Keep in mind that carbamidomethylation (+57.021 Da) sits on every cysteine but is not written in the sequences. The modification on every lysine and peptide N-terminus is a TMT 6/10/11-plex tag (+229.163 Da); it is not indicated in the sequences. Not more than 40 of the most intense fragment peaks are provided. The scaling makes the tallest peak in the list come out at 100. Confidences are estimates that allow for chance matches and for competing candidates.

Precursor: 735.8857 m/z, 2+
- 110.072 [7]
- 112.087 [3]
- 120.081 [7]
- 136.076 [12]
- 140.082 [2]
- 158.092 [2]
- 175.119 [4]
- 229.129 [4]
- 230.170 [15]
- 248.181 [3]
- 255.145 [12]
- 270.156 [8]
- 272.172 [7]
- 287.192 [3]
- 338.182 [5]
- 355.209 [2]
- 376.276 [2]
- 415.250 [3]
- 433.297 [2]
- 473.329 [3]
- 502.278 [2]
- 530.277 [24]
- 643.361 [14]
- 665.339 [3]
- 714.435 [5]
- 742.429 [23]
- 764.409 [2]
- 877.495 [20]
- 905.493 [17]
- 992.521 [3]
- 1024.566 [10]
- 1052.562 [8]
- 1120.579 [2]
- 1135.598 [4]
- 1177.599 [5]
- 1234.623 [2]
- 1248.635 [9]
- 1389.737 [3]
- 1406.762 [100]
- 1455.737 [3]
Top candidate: GQDLVYFM[Oxidation]PR
Est. probability: 0.99
Elemental formula: C64[13C]4H104N15[15N]O18S; Precursor error: +2.0 ppm; Matched intensity: 57%; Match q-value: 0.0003; Taxon: Staphylococcus aureus; Order not fixed by the main ion series: none
Fragment ions: 175.119 y1+, 272.172 y2+, 287.192 b1+, 415.250 b2+, 530.277 b3+, 643.361 b4+, 742.429 b5+, 905.493 b6+, 1052.562 b7+, 158.092 y1-NH3+, 255.145 y2-NH3+, 355.209 y3-CH4SO+, 665.339 y5-CH4SO+, 764.409 y6-CH4SO+, 992.521 y8-CH4SO+, 1120.579 y9-CH4SO+, 1135.598 b8-CH4SO+, 502.278 a3+, 714.435 a5+, 877.495 a6+, 1024.566 a7+, 112.087 imm R-NH3, 120.081 imm F, 136.076 imm Y, 230.170 tag ion

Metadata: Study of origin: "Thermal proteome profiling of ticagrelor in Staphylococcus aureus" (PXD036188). This sample is of Staphylococcus aureus origin. Cells or lysate treated with ticagrelor doses, heated across a temperature range; soluble protein collected, processed by modified SP3, trypsin-digested, TMT-labelled, analysed by shotgun LC-MS/MS on a Q Exactive Orbitrap. Conditions of this sample: tmt mix: ticagrelor doses and temperatures (2D thermal proteome profiling). Proteolysis: trypsin. Instrument: Q Exactive.